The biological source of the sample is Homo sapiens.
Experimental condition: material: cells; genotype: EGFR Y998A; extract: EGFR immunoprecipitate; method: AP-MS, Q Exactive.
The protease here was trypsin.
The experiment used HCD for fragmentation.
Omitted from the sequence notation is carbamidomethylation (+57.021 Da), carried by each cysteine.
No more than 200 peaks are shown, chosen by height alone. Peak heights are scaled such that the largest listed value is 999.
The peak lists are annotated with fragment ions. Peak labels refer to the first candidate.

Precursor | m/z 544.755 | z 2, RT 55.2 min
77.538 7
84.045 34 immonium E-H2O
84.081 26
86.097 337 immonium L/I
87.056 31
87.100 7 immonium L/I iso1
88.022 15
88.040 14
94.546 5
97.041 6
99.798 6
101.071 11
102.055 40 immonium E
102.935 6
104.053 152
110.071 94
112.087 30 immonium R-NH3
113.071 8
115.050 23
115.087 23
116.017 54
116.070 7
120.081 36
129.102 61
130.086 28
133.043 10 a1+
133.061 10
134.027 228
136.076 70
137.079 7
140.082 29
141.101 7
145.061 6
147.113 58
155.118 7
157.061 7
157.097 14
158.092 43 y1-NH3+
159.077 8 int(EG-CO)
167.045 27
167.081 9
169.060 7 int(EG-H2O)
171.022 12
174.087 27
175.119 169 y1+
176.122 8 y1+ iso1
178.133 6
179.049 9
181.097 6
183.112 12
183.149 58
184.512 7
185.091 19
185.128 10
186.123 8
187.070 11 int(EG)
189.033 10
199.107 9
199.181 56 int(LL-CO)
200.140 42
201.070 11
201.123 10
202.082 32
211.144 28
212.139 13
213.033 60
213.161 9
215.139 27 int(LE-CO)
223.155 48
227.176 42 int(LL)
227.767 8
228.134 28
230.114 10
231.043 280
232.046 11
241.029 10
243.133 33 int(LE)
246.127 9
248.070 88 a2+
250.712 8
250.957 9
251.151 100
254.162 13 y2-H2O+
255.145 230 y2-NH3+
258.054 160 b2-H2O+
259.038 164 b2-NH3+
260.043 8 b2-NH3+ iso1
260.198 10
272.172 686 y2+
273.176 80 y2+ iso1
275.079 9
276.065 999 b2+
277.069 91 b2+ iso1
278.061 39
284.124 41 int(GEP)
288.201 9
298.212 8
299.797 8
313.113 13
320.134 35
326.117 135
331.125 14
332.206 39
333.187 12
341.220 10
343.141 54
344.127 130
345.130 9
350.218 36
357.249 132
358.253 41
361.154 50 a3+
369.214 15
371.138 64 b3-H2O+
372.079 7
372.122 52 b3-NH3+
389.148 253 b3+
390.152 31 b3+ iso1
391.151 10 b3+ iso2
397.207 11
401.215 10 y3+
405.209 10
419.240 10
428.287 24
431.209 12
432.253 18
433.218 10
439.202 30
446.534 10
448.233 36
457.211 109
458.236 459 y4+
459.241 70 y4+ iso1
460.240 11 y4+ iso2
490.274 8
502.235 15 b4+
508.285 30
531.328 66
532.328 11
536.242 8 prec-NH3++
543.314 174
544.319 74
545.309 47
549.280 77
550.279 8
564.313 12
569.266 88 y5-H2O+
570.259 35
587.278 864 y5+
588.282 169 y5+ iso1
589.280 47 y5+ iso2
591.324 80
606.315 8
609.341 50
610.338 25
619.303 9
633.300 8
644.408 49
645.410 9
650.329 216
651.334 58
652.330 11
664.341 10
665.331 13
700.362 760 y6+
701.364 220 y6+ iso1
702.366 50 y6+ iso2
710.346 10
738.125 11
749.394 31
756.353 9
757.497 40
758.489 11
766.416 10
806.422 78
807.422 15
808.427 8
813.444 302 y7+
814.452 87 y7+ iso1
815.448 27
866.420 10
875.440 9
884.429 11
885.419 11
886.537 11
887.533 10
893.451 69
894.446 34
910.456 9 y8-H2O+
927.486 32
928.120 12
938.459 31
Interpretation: CN(deam)LLEGEPR [99%]
Monoisotopic mass: 1087.4968 Da | Matched intensity: 60% | Backbone bonds with an ion: 7 of 8 | Protein match: Epidermal growth factor receptor (EGFR, P00533) | Position in protein: 539-547 | Taxon: Homo sapiens | Neutral mass: 1087.495 Da | Stretches of unproven order: C1-N2